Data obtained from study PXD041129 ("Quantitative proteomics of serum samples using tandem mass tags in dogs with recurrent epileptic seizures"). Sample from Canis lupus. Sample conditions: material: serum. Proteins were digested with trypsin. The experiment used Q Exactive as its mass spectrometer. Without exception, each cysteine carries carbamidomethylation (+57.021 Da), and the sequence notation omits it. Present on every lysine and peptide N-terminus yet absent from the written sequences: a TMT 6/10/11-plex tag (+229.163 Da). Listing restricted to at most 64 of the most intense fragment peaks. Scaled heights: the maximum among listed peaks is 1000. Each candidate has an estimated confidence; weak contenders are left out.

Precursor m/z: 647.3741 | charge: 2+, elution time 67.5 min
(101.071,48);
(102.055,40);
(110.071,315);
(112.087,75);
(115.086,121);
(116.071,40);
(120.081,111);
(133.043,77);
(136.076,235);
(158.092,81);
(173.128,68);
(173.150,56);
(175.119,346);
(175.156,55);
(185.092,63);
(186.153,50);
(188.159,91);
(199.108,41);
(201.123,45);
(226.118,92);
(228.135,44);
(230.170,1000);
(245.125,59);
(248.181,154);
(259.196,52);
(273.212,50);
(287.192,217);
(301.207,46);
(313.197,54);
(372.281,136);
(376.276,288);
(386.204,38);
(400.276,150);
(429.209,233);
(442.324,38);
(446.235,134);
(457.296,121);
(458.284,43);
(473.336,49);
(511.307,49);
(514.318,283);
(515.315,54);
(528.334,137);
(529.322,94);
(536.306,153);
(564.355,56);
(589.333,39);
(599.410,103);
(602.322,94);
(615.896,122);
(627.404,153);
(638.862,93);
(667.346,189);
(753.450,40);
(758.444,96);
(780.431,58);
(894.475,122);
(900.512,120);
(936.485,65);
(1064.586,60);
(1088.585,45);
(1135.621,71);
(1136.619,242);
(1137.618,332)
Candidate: GINIMCK (99%)
Elemental formula: C50[13C]8H102N12[15N]2O14S2
Mass error: -1.1 ppm
Cleavages seen: 6 of 6
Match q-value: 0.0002
Observed mass: 1292.734 Da
Residues the ladder does not order: none
Labelled peaks: 376.276: y1, 536.306: y2, 667.346: y3, 780.431: y4, 894.475: y5, 287.192: b1, 400.276: b2, 514.318: b3, 627.404: b4, 758.444: b5, 259.196: a1, 372.281: a2, 599.410: a4, 638.862: p-NH3^2, 133.043: imm C(cam), 230.170: cleaved tag